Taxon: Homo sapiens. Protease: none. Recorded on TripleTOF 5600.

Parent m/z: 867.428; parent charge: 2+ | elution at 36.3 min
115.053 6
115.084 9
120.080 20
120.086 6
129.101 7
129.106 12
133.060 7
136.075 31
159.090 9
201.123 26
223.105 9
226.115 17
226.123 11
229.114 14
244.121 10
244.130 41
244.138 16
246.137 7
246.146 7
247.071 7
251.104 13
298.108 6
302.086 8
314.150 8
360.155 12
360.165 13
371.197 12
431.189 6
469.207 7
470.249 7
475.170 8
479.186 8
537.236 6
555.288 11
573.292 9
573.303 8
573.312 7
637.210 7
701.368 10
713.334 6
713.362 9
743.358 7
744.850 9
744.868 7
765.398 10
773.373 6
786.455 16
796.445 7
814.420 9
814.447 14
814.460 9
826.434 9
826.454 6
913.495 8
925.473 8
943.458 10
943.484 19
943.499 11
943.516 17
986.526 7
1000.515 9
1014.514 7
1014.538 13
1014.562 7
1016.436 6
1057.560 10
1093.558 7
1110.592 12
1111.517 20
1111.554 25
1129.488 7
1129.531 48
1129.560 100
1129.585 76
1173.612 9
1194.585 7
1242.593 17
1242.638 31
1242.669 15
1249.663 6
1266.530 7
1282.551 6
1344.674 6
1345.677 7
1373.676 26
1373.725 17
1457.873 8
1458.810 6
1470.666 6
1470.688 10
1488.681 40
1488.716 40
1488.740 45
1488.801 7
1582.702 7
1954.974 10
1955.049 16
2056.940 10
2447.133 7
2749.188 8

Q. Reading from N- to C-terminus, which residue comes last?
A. Residue: asparagine (N).

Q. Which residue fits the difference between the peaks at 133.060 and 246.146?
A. Gap of 113.086 observed, consistent with residue mass 113.084 for leucine or isoleucine (L/I).

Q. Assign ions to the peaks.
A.
133.06  y(1)
246.15  y(2)
573.30  b(5)
701.37  b(6)
814.45  b(7)
943.48  b(8)
1014.51  b(9)
1129.56  b(10)
1242.64  b(11)
1373.68  b(12)
1488.72  b(13)
744.85  b(13)²⁺
115.05  y(1)-H2O
229.11  y(2)-NH3
773.37  y(7)-H2O
1016.44  y(9)-NH3
555.29  b(5)-H2O
796.45  b(7)-H2O
925.47  b(8)-H2O
1111.55  b(10)-H2O
1470.69  b(13)-H2O
786.46  a(7)
986.53  a(9)
1345.68  a(12)
360.17  int(DIM)
371.20  int(QLE)

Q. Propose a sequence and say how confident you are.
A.
1) ESSIRQLEADIMDIN - 99%